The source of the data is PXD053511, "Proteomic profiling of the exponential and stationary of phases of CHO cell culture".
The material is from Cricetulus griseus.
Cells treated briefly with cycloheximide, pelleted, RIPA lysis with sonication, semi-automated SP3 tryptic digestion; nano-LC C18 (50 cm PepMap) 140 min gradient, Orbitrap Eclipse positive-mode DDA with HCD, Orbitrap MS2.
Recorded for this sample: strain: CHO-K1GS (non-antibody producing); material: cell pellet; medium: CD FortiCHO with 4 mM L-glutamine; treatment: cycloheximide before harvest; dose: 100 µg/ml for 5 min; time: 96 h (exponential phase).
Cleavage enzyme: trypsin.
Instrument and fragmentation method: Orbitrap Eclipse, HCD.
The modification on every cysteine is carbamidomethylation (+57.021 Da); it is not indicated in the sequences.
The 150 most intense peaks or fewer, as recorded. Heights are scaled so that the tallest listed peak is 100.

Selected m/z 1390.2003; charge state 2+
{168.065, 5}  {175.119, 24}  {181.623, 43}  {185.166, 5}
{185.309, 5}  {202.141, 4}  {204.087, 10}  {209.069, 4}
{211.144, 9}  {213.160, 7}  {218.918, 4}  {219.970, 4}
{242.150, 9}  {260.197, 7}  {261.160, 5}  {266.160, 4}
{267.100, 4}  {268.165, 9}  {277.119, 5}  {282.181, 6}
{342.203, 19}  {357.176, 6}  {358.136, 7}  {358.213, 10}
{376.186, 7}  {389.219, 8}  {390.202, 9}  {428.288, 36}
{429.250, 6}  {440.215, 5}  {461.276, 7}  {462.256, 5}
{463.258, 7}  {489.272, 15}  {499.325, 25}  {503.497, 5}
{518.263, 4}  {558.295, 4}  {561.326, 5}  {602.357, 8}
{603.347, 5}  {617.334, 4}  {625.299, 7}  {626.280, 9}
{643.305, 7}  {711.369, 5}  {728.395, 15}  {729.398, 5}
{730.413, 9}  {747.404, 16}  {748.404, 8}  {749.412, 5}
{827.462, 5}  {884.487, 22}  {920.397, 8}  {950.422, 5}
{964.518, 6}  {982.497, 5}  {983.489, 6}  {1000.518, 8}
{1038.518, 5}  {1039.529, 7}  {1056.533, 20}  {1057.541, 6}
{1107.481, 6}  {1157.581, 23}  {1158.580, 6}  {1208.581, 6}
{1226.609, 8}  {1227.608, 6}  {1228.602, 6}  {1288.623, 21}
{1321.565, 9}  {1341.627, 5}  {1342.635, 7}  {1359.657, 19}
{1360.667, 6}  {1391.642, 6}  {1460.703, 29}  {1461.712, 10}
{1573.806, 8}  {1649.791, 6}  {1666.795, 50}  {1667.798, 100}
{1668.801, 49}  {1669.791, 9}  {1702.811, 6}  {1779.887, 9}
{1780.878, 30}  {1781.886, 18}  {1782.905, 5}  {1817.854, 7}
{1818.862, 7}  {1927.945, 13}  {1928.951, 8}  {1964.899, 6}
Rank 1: ATLQDNPLFLPVEDTSYQWVDSLK
Reliability: 0.90
Formula: C127H191N29O41; Calculated mass: 2778.3752 Da; Mass error: +3.9 ppm; Matched intensity: 34%; Cleavages seen: 10 of 23; Observed mass: 2778.386 Da
Peak identities: y2 260.197, b3-H2O 268.165, y4 462.256, y5 561.326, b6-H2O 625.299, b6-NH3 626.280, b6 643.305, y6 747.404, y6 iso1 748.404, y6 iso2 749.412, b9-H2O 982.497, b9-NH3 983.489, b9 1000.518, y8 1038.518, y10-H2O 1208.581, y10 1226.609, y10 iso1 1227.608, y10 iso2 1228.602, y11 1341.627, y11 iso1 1342.635, y14-NH3 1649.791, y14 1666.795, y14 iso1 1667.798, y14 iso2 1668.801, y14 iso3 1669.791, y15 1779.887
Probable co-eluting peptide: IVEFLQSFDEITAMTGDGVNDAPALK (2+, m/z 1391.19): b2 213.160, b3 342.203, y4 428.288, b4 489.272, y5 499.325, b5 602.357, y7 728.395, b6 730.413, y8 827.462, y9 884.487, b8 964.518, y11 1056.533, y12 1157.581, y13 1288.623, y14 1359.657, y15 1460.703, y18 1817.854